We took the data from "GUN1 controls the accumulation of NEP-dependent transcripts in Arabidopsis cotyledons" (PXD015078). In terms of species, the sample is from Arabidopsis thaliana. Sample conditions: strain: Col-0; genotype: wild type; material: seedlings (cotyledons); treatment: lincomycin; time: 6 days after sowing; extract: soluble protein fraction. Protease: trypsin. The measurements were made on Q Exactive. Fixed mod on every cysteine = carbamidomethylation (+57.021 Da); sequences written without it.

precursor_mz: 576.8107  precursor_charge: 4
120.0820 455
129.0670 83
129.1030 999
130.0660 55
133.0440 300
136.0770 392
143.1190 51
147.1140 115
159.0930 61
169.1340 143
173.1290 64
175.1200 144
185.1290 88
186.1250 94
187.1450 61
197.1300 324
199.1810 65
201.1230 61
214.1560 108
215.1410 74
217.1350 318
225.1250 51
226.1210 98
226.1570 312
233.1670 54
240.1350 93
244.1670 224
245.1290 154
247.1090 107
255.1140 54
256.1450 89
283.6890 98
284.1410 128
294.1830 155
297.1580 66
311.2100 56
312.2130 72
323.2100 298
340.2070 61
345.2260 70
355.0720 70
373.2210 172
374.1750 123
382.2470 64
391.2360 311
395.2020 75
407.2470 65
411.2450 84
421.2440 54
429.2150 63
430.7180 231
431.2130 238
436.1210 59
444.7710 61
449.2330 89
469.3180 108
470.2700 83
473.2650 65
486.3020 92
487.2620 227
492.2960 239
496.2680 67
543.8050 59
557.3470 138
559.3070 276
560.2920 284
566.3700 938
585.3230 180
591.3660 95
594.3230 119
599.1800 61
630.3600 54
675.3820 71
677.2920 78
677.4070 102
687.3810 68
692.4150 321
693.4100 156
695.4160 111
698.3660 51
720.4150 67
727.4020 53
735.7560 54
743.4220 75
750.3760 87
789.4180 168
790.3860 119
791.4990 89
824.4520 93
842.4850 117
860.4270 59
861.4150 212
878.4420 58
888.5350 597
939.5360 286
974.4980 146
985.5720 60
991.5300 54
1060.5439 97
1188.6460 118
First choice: QIEDAHIAILTCPFEPPKPK, probability 0.90
Mods: only the fixed ones; Bonds covered: 9 of 19; Order not shown by the fragments: Q1-A8, L10-C12, P17-K18
Ions assigned: 120.0820: imm. F; 129.1030: y1-H2O; 133.0440: imm. C(cam); 147.1140: y1; 214.1560: a2; 225.1250: b2-NH3; 226.1570: y2-H2O; 244.1670: y2; 283.6890: y5++; 323.2100: int PPK; 374.1750: int PFE; 395.2020: b7-H2O++; 430.7180: b8-H2O++; 431.2130: b8-NH3++; 469.3180: y4; 470.2700: y8++; 487.2620: b9-H2O++; 496.2680: b9++; 543.8050: b10-H2O++; 566.3700: y5; 594.3230: b11-H2O++; 677.2920: b6-NH3; 677.4070: y6-H2O; 695.4160: y6; 790.3860: b7-NH3; 842.4850: y7; 860.4270: b8-H2O; 861.4150: b8-NH3; 878.4420: b8; 939.5360: y8; 974.4980: b9-NH3; 991.5300: b9; 1188.6460: b11-NH3